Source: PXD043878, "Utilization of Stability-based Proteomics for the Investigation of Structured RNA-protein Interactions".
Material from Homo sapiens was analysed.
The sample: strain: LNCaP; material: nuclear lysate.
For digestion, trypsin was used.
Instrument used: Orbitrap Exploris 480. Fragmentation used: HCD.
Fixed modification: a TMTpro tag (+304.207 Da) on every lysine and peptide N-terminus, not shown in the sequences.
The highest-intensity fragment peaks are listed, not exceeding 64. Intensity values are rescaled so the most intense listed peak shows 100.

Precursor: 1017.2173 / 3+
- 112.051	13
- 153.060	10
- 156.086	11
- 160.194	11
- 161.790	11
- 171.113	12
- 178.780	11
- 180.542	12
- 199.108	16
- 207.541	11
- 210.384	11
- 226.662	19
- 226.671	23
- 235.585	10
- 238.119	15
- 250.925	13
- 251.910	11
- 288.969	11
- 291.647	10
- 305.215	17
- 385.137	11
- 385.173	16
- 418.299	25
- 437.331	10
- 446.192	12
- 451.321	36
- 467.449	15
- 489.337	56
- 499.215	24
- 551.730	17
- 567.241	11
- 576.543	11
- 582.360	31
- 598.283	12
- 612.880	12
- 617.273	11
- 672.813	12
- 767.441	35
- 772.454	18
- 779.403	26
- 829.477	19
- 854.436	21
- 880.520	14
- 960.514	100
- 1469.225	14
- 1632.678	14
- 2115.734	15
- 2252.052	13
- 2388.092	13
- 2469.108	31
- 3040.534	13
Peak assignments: 960.514 b7, 489.337 b2, 451.321 y1, 767.441 y4, 582.360 y2, 418.299 b1, 499.215 internal PTGEN, 829.477 b6, 772.454 b5, 305.215 whole tag, 385.173 internal PTGE, 880.520 y5, 598.283 internal PTGENV
Ranked matches:
#1 LAPAN[+0.9840]GMPTGENVISVAELINAMK, probability 85%
#2 none of these, probability 15%
Modifications: deamidation on N5; Precursor error: -6.0 ppm; Share of listed intensity explained: 44%; Backbone bonds with an ion: 9 of 23; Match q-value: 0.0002; Protein match: Mitochondrial proton/calcium exchanger protein (LETM1, O95202); Location: 635-658